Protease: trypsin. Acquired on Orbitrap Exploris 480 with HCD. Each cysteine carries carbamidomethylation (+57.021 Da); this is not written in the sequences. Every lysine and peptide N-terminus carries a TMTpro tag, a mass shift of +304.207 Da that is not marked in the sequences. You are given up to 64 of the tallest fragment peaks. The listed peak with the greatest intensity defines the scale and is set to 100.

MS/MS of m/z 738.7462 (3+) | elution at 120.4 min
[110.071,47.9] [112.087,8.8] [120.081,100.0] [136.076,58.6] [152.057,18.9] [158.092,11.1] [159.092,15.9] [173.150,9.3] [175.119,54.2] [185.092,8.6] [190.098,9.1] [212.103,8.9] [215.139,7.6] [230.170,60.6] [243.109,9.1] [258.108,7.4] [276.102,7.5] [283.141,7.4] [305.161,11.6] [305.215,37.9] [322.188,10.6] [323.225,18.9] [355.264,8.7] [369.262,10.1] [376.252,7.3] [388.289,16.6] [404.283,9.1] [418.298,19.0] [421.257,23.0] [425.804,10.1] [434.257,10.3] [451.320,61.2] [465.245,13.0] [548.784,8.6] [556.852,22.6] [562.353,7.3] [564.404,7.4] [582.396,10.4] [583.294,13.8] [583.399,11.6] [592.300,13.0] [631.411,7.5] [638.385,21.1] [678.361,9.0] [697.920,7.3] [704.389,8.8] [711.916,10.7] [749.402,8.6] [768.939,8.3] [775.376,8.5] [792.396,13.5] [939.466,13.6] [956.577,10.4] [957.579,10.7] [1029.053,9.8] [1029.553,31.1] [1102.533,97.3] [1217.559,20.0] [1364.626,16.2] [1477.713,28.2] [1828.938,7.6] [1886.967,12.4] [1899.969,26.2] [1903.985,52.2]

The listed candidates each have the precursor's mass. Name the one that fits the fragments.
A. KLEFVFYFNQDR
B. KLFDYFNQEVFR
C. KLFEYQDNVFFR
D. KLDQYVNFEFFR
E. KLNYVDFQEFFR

Result: B, KLFDYFNQEVFR.

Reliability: 0.99
Assignments:
112.087: Imm-R-NH3
120.081: Imm-F
136.076: Imm-Y
158.092: y1-NH3
175.119: y1
243.109: int(NQ)
258.108: int(QE)
305.161: y2-NH3
305.215: intact tag
322.188: y2
369.262: b1++
421.257: y3
425.804: b2++
556.852: b4++
638.385: b5++
678.361: y5
711.916: b6++
768.939: b7++
775.376: y6-NH3
792.396: y6
939.466: y7
1102.533: y8
1217.559: y9
1364.626: y10
1477.713: y11